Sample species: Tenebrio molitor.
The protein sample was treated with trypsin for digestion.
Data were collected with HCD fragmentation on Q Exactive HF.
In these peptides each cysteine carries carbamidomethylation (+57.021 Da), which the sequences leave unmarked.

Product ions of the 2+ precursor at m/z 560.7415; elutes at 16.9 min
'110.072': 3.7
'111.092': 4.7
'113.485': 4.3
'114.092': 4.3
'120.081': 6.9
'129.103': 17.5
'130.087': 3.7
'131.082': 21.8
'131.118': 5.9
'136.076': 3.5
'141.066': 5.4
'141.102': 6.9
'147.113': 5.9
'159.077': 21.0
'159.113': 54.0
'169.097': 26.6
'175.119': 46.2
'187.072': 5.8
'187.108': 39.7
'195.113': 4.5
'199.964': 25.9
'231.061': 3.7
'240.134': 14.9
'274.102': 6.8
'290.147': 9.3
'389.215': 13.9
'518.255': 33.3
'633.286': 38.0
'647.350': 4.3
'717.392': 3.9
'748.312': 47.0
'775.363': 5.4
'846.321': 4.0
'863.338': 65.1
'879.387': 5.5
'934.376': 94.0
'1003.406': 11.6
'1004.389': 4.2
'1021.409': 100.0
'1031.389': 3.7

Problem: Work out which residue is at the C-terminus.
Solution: Arginine (R).

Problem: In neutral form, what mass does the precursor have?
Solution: 1119.468 Da, from (m/z − 1.00728) × 2.

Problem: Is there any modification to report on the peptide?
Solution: No modification to report.

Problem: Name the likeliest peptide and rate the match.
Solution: VSADDDEVDR 0.99

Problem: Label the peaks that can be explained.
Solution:
SA-CO internal 131.082
SA-H2O internal 141.066
SA internal 159.077
a2 159.113
b2-H2O 169.097
y1 175.119
AD internal 187.072
b2 187.108
DD internal 231.061
b3-H2O 240.134
SAD internal 274.102
y2 290.147
y3 389.215
y4 518.255
y5 633.286
y6 748.312
y7 863.338
y8 934.376
y9-H2O 1003.406
y9-NH3 1004.389
y9 1021.409

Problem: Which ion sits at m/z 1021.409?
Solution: m/z 1021.409 is due to y9, that is, the last 9 residues (SADDDEVDR), charge 1+.

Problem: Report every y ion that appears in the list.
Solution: y1, y2, y3, y4, y5, y6, y7, y8 and y9.